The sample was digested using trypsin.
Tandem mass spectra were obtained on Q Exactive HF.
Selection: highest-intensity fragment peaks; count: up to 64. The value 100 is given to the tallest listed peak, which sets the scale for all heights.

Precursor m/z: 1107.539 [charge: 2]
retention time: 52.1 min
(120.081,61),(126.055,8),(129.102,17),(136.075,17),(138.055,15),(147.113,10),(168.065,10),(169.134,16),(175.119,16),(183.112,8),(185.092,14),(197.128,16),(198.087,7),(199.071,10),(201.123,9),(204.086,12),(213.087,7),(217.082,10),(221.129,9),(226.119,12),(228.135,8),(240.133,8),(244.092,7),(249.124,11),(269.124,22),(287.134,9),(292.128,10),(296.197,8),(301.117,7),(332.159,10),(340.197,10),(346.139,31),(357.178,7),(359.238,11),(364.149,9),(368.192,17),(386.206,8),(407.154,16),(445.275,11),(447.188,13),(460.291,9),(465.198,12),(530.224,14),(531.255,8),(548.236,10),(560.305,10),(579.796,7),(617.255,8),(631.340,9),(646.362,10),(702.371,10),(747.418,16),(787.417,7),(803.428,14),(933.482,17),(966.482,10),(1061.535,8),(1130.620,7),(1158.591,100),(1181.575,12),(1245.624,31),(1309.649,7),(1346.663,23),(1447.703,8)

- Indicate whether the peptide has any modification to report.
  No, there is none to report.

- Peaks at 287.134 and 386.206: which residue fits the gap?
  The spacing of 99.072 matches valine (V), whose residue mass is 99.068.

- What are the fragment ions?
  147.113 is y1, 445.275 is y4, 560.305 is y5, 631.340 is y6, 702.371 is y7, 803.428 is y8, 966.482 is y9, 1181.575 is y11, 1309.649 is y12, 287.134 is b4, 386.206 is b5, 129.102 is y1-H2O, 201.123 is y2-NH3, 269.124 is b4-H2O, 368.192 is b5-H2O, 531.255 is b6-H2O, 301.117 is int(ADN), 357.178 is int(QDL), 407.154 is int(YQD), 136.075 is immonium Y

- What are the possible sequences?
  AGGTVYQDLQSQYTAADNLAK
Certainty: confident